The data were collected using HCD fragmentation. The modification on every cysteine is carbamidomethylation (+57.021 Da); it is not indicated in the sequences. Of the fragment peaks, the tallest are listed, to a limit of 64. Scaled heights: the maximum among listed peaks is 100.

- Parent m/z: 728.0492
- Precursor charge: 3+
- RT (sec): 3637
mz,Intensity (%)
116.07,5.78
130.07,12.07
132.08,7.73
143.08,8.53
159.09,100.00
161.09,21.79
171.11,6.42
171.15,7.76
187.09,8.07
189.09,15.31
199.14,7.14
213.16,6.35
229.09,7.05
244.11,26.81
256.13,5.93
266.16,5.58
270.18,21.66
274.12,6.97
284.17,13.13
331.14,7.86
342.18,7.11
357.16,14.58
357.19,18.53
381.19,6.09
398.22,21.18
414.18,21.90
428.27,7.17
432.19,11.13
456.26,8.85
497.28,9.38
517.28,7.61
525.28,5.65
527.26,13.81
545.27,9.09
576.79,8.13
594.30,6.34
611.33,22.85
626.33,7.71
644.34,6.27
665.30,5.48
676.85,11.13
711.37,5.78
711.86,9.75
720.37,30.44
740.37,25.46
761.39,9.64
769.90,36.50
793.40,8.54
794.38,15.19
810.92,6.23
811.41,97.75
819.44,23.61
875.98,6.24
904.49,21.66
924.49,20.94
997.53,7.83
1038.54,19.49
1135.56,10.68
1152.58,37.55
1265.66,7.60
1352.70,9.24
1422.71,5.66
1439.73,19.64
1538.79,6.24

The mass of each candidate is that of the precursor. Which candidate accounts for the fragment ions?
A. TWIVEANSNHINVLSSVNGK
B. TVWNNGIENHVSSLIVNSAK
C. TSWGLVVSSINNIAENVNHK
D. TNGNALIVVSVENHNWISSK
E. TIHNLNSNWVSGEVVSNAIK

TSWGLVVSSINNIAENVNHK, option C. Matched b and y ions per candidate: 0 for A, 0 for B, 25 for C, 1 for D and 0 for E.

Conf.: 0.99
Ion assignments: W immonium at 159.09; a2 at 161.09; int GL at 171.11; int VV-CO at 171.15; b2 at 189.09; int VV at 199.14; int LV at 213.16; int NN at 229.09; int WG at 244.11; y2-H2O at 266.16; int GLV at 270.18; int SW at 274.12; y2 at 284.17; int SWG at 331.14; int INN at 342.18; b3-H2O at 357.16; int WGL at 357.19; y3-NH3 at 381.19; y3 at 398.22; b4-H2O at 414.18; b4 at 432.19; int WGLV at 456.26; y4 at 497.28; a5 at 517.28; b5-H2O at 527.26; b5 at 545.27; y10²⁺ at 576.79; y5-NH3 at 594.30; y5 at 611.33; b6-H2O at 626.33; b6 at 644.34; y12²⁺ at 676.85; y13-H2O²⁺ at 711.37; y13-NH3²⁺ at 711.86; y13²⁺ at 720.37; y6 at 740.37; y14-NH3²⁺ at 761.39; y14²⁺ at 769.90; y7-H2O at 793.40; y7-NH3 at 794.38; y15-NH3²⁺ at 810.92; y7 at 811.41; y15²⁺ at 819.44; y16²⁺ at 875.98; y17²⁺ at 904.49; y8 at 924.49; y18²⁺ at 997.53; y9 at 1038.54; y10-NH3 at 1135.56; y10 at 1152.58; y11 at 1265.66; y12 at 1352.70; y13-NH3 at 1422.71; y13 at 1439.73; y14 at 1538.79